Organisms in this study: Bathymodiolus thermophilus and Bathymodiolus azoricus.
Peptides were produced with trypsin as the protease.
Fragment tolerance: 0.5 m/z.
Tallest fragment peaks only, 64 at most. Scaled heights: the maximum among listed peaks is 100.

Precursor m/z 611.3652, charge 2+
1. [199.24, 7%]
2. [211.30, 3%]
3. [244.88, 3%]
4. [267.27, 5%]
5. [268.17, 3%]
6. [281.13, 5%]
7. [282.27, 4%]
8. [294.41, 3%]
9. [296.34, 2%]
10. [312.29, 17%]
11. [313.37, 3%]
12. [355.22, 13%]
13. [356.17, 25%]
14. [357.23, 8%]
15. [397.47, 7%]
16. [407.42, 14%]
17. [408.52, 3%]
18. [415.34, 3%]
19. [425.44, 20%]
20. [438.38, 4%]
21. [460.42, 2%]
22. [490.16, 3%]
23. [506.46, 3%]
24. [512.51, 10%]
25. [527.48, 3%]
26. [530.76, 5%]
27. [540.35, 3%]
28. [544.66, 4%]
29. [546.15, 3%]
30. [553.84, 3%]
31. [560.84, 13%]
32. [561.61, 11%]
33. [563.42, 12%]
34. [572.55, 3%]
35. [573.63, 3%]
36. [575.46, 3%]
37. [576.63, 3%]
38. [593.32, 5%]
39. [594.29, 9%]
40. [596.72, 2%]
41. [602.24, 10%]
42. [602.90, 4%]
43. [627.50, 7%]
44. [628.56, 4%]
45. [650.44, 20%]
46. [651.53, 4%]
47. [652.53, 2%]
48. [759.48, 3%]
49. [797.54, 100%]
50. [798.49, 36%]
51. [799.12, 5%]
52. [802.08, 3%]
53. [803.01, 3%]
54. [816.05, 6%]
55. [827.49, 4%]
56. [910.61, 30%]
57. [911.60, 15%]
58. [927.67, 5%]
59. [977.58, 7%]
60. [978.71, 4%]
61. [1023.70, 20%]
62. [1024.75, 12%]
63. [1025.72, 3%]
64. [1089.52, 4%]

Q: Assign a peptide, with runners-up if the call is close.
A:
* TPLIFSGVFLK | 99%

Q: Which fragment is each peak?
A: y7 at 797.54 | y7 iso1 at 798.49 | y8 at 910.61 | y6 at 650.44 | y9 at 1023.70 | b4 at 425.44 | b3 at 312.29 | y8 iso1 at 911.60 | y3 or b4-H2O at 407.42 | y10 2+ at 560.84 | y5 at 563.42 | y9 iso1 at 1024.75 | y9 2+ at 512.51 | p-H2O 2+ at 602.24 | b2 at 199.24 | y6 iso1 at 651.53 | y4 at 506.46 | b5 at 572.55

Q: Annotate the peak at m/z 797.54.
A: The identity of the m/z 797.54 peak is y7: the last 7 residues (FSGVFLK), charge 1+.

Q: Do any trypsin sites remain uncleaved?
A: None were missed.

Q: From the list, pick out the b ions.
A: b2, b3, b4 and b5.

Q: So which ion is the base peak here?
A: That's y7 at m/z 797.54, in other words the last 7 residues (FSGVFLK), charge 1+.